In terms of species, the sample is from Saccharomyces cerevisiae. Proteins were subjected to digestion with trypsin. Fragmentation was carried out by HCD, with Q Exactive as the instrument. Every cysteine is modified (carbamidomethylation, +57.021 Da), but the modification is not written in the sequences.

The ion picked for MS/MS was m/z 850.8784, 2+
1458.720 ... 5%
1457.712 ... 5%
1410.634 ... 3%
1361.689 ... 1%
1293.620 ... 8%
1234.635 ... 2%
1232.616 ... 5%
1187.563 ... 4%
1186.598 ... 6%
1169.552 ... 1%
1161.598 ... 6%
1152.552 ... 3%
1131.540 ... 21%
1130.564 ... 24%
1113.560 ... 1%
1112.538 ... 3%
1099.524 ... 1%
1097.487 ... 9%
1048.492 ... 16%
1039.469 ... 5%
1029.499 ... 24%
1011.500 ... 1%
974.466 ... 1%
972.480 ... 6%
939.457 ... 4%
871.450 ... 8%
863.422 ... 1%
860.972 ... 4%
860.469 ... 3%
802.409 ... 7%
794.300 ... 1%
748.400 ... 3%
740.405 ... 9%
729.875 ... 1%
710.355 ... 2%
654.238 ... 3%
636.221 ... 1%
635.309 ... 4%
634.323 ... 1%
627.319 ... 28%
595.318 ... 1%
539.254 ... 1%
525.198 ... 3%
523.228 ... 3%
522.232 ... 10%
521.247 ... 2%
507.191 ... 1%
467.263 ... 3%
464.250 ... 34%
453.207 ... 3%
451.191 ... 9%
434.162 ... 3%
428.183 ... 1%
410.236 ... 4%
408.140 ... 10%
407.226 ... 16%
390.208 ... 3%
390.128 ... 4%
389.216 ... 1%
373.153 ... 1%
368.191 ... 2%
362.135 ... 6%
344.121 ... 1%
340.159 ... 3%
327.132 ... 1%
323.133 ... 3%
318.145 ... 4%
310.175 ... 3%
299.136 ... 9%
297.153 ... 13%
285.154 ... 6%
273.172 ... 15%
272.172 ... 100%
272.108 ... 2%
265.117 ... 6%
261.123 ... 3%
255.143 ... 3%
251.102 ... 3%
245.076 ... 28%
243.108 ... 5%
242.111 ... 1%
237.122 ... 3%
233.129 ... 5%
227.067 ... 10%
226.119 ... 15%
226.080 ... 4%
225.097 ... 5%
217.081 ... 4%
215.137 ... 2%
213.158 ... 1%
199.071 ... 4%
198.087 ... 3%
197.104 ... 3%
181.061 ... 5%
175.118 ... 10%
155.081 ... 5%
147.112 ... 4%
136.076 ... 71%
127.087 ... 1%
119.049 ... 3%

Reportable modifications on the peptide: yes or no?
No.

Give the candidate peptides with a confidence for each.
EDYYTGTMIYGPYK
Assignment confidence: 0.99

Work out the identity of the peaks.
147.112: y1 +K, 310.175: y2 +Y, 407.226: y3 +P, 464.250: y4 +G, 627.319: y5 +Y, 740.405: y6 +I, 871.450: y7 +M, 972.480: y8 +T, 1029.499: y9 +G, 1130.564: y10 +T, 1293.620: y11 +Y, 245.076: b2 +ED, 408.140: b3 +Y, 389.216: y3-H2O, 390.208: y3-NH3, 1011.500: y9-H2O, 1112.538: y10-H2O, 227.067: b2-H2O, 390.128: b3-H2O, 654.238: b5-H2O, 217.081: a2, 127.087: int. GP-CO, 155.081: int. GP, 233.129: int. PY-CO, 237.122: int. YT-CO, 261.123: int. PY, 265.117: int. YT, 299.136: int. YY-CO, 318.145: int. YGP, 327.132: int. YY, 428.183: int. YYT, 136.076: immonium Y

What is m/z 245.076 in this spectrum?
m/z 245.076 is due to b2, that is, the first 2 residues (ED), charge 1+.

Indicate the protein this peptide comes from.
Leucine--tRNA ligase, cytoplasmic (CDC60, P26637), residues 486 to 499.